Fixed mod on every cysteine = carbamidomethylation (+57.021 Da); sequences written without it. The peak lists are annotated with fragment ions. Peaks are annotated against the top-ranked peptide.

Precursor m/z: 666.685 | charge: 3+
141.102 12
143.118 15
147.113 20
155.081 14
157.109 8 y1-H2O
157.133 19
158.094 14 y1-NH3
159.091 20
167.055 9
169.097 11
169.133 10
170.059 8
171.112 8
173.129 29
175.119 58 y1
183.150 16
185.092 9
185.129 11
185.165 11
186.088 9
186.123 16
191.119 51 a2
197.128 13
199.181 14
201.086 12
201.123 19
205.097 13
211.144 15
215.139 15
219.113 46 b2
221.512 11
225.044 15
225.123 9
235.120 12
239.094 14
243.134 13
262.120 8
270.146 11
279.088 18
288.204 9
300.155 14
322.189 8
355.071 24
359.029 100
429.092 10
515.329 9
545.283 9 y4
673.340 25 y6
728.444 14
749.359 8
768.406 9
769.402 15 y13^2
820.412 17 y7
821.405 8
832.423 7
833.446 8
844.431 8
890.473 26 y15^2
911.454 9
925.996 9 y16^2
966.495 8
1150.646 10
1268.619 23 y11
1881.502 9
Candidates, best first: {"FALELRPGFFFGANQQR": "high"}
Mods: none; Calculated monoisotopic mass: 1997.0272 Da; Share of listed intensity explained: 29%; Cleavages seen: 8 of 16; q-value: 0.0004; Protein match: Surface antigen D15 (NITMOv2_2994, A0A0K2GEY8); Position in protein: 240-256; Species: Nitrospira moscoviensis; Measured neutral mass: 1997.033 Da; Residues the ladder does not order: L3-E4, L5-R6, P7-F10, G12-A13, N14-Q16

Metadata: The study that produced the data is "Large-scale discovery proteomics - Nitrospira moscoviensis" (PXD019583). This one is from Nitrospira moscoviensis. Experimental condition: strain: M-1; genome: NZ_CP011801.1; material: cells; medium: NOB mineral salts medium with nitrite; setting: membrane bioreactor, steady state; extract: membrane protein fraction (DDM solubilised). Peptides were generated by digestion with trypsin. Spectra from Q Exactive.